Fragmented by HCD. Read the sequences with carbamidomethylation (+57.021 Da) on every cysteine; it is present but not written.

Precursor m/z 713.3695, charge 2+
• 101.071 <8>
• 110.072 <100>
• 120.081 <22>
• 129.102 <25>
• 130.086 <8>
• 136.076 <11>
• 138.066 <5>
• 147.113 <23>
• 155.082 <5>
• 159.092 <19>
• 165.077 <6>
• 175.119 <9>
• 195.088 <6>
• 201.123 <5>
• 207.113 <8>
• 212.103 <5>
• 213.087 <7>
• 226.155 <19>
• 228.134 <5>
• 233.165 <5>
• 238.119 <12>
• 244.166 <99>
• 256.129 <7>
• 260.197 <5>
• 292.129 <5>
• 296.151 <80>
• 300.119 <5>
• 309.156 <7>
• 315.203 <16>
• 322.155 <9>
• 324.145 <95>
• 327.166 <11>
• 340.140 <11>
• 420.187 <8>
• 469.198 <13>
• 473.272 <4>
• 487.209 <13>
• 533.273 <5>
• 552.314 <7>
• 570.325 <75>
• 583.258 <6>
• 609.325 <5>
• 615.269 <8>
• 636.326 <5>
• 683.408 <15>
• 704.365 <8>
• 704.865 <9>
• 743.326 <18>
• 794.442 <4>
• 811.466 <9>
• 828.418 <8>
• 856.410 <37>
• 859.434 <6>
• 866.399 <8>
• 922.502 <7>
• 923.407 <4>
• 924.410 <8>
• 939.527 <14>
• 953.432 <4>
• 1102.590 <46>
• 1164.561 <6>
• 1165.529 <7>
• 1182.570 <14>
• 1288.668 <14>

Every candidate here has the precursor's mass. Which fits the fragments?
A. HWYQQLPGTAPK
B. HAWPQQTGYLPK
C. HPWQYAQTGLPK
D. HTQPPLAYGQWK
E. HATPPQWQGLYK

It's A: HWYQQLPGTAPK. Matched b and y ion counts: 16 for A, 5 for B, 4 for C, 2 for D and 3 for E.

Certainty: 0.99
Fragment matches: 110.07 [imm(H)], 244.17 [y2], 324.15 [b2], 296.15 [a2], 570.33 [y6], 1102.59 [y10], 856.41 [b6], 129.10 [y1-H2O], 147.11 [y1], 159.09 [imm(W)], 226.16 [y2-H2O], 743.33 [b5], 315.20 [y3], 683.41 [y7], 1288.67 [y11], 939.53 [y9], 1182.57 [b10], 469.20 [b3-H2O], 487.21 [b3], 238.12 [internal PGT-H2O], 136.08 [imm(Y)], 327.17 [internal PGTA], 704.87 [p-H2O++ M+1], 811.47 [y8], 828.42 [a6], 615.27 [b4], 101.07 [imm(Q)], 704.37 [p-H2O++], 420.19 [internal YQQ], 130.09 [y1-NH3], 922.50 [y9-NH3], 256.13 [internal PGT], 552.31 [y6-H2O], 1164.56 [b10-H2O], 533.27 [internal YQQL], 155.08 [internal PG], 292.13 [internal YQ], 636.33 [y11-NH3++], 473.27 [y5], 794.44 [y8-NH3]